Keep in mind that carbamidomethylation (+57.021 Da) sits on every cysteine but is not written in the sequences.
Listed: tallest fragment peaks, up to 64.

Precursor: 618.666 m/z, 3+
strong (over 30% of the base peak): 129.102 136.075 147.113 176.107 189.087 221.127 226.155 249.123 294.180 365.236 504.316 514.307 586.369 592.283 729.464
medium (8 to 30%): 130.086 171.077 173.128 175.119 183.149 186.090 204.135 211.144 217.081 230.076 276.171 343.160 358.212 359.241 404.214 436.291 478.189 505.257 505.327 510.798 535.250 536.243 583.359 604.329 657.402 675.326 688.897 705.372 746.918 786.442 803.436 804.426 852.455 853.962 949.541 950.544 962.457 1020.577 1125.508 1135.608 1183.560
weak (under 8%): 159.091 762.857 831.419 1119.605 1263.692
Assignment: FTNDIKDAGYPKPIFK
Assignment confidence: 99%
Matched intensity: 63%; Backbone bonds with an ion: 13 of 15; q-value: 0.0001; Taxon: Homo sapiens; Neutral mass: 1852.976 Da; Order not shown by the fragments: N3-D4, P11-K12
Peak identities:
729.464	y6
129.102	y1-H2O
504.316	y4
136.075	Y immonium
221.127	a2
249.123	b2
147.113	y1
226.155	PK internal
294.180	y2
365.236	y6^2
803.436	y14^2
130.086	y1-NH3
478.189	b4
1135.608	y10
962.457	b9
1125.508	b10
183.149	PI-CO internal
343.160	NDI internal
211.144	PI internal
358.212	PIF internal
204.135	y3^2
853.962	y15^2
583.359	PKPIF internal
436.291	PKPI internal
688.897	y12^2
950.544	y8 isotope
230.076	ND internal
276.171	y2-H2O
949.541	y8
510.798	y9^2
1020.577	y9
1263.692	y11
Probably co-isolated: SEETKENEGFTVTAEGK (3+, m/z 619.29): b2 217.081, y4 404.214, y5 505.257, y6 604.329, y7 705.372

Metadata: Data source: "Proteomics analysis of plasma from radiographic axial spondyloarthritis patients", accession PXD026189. Sample: Homo sapiens. Plasma proteomics of biologic-naive axial spondyloarthritis patients before and during treatment with the TNF inhibitor adalimumab, sampled at baseline, day 3-5, week 2 and week 14. Patients were classified as responders or non-responders by ASAS20 at week 14 to find markers of treatment effect and response. Recorded for this sample: material: depleted plasma; treatment: adalimumab; clinical group: axial spondyloarthritis, non-responder. enzyme=trypsin. For these measurements the instrument was Q Exactive HF.